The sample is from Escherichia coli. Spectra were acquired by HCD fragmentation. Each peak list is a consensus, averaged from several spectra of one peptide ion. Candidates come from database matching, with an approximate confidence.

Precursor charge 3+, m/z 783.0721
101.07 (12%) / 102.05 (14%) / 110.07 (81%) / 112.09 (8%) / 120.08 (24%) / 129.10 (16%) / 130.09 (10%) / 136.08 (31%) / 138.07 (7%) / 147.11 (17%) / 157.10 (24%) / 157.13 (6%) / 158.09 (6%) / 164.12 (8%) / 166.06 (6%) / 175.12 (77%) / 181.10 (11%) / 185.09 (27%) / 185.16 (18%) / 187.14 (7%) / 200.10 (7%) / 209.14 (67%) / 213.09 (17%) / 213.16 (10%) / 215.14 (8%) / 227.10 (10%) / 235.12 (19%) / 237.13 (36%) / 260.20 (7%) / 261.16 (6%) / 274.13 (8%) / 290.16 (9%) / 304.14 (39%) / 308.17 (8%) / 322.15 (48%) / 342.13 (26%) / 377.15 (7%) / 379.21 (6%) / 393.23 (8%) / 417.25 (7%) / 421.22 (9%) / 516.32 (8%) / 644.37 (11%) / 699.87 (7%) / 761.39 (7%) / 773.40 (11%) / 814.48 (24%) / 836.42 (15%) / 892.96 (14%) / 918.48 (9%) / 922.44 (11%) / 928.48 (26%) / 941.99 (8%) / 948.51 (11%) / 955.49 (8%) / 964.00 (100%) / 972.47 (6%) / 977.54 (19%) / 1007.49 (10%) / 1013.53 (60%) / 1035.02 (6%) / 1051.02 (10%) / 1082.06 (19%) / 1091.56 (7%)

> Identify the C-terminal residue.
It is arginine (R).

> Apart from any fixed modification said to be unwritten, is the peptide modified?
Yes. Present: a sodium ion in place of a proton on E10.

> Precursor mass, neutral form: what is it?
2346.194 Da, the result of (m/z minus 1.00728) times 3.

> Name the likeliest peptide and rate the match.
SPHVAALGSEAGGTLYGLQVLER and a sodium ion in place of a proton (+21.982 Da), position not fixed by the fragments (prob. 0.99)

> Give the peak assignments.
immonium Q: 101.07
immonium E: 102.05
immonium H: 110.07
immonium R-NH3: 112.09
immonium Y: 136.08
a2: 157.10
y1-NH3: 158.09
y1: 175.12
b2: 185.09
int. VL-CO: 185.16
int. TL-CO: 187.14
int. HV-CO: 209.14
int. VL: 213.16
int. TL: 215.14
int. PH: 235.12
int. HV: 237.13
b3-H2O: 304.14
int. HVA: 308.17
b3: 322.15
int. HVAA: 379.21
a4: 393.23
y3: 417.25
b4: 421.22
y4: 516.32
y5: 644.37
y7: 814.48
y16++: 836.42
y17++: 892.96
y18++: 928.48
y19-NH3++: 955.49
y19++: 964.00
y8: 977.54
y20++: 1013.53
y21++: 1082.06

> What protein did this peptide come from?
Bifunctional chorismate mutase/prephenate dehydratase (pheA, P0A9J8), residues 246 to 268.

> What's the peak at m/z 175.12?
Ion: y1. m/z: 175.12. Corresponds to the last residue (R), charge 1+.

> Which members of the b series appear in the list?
b2, b3 and b4.

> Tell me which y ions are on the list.
y1, y3, y4, y5, y7, y8, y16, y17, y18, y19, y20 and y21.